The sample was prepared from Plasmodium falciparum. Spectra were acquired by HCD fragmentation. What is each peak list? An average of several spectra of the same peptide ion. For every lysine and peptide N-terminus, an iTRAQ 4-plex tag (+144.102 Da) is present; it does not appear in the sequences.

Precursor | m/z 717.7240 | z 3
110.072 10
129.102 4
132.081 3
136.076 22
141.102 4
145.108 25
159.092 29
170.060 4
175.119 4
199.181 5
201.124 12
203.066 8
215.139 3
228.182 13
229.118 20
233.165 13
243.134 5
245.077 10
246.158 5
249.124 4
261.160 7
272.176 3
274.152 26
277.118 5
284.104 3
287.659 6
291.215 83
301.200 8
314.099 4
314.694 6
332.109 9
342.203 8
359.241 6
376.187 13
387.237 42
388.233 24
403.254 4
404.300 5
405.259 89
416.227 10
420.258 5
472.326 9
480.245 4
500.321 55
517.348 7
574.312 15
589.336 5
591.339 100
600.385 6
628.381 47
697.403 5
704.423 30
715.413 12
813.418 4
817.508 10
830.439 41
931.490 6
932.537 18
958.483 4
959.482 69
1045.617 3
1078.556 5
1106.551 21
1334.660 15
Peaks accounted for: y1 +K at 291.215; y2 +N at 405.259; y3 +W at 591.339; y4 +L at 704.423; y5 +L at 817.508; y6 +D at 932.537; y7 +I at 1045.617; b1 +E at 274.152; b2 +I at 387.237; b3 +L at 500.321; b4 +Q at 628.381; b5 +S at 715.413; b6 +D at 830.439; b7 +E at 959.482; b8 +F at 1106.551; b10 +ID at 1334.660; y2-NH3 at 388.233; y3-NH3 at 574.312; y3-NH3(2+) at 287.659; b5-H2O at 697.403; b6-NH3 at 813.418; a1 at 246.158; a2 at 359.241; a3 at 472.326; a4 at 600.385; a7 at 931.490; a8 at 1078.556; int ID-CO at 201.124; int SD at 203.066; int ID at 229.118; int FI-CO at 233.165; int DE at 245.077; int EF-CO at 249.124; int FI at 261.160; int EF at 277.118; int SDE-H2O at 314.099; int SDE at 332.109; int IDL at 342.203; int FID at 376.187; imm. W at 159.092; cleaved tag at 145.108
Shortlist:
  EILQSDEFIDLLWNK - confident, 99%
Elemental formula: C94[13C]6H155N21[15N]2O29
Calculated monoisotopic mass: 2150.1503 Da
Bond coverage: 14 of 14
Order not shown by the fragments: none